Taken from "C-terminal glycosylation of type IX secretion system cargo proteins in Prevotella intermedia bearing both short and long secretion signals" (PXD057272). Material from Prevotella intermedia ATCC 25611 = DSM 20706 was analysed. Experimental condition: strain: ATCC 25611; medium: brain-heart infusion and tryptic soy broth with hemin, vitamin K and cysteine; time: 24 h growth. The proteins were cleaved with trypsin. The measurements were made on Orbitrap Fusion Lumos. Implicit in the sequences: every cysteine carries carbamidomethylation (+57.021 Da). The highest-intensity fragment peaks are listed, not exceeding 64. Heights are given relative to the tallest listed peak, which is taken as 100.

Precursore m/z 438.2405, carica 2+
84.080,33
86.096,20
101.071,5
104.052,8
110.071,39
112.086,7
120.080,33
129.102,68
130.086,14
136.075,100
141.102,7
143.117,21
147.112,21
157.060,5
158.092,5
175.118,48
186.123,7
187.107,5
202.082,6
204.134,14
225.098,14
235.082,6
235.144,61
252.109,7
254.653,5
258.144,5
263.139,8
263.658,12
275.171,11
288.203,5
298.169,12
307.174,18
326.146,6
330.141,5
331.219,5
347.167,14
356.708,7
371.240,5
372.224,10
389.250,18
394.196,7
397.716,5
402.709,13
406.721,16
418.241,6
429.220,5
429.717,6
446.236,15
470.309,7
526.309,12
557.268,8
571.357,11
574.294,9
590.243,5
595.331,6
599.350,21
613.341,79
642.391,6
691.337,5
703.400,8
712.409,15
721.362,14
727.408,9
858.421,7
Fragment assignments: 175.12: y1, 288.20: y2, 389.25: y3, 526.31: y4, 263.66: y4(2+), 613.34: y5, 307.17: y5(2+), 712.41: y6, 356.71: y6(2+), 263.14: b2, 158.09: y1-17, 371.24: y3-18, 372.22: y3-17, 254.65: y4-18(2+), 595.33: y5-18, 298.17: y5-18(2+), 235.14: a2, 187.11: VS internal, 225.10: SH internal, 326.15: SHT internal, 86.10: imm L/I, 110.07: imm H, 112.09: imm R-17, 136.08: imm Y
Top hit: YVSHTLR
Conf.: confident
Mods: none; Formula: C39H62N12O11; Error: +0.4 ppm; Cleavages seen: 6 of 6; Measured neutral mass: 874.466 Da; Order not shown by the fragments: none
Apparently also in the isolation window: RTLVEAGK/2 at m/z 437.26, with 147.11: y1, 204.13: y2, 275.17: y3, 470.31: b4, 599.35: b5, 727.41: b7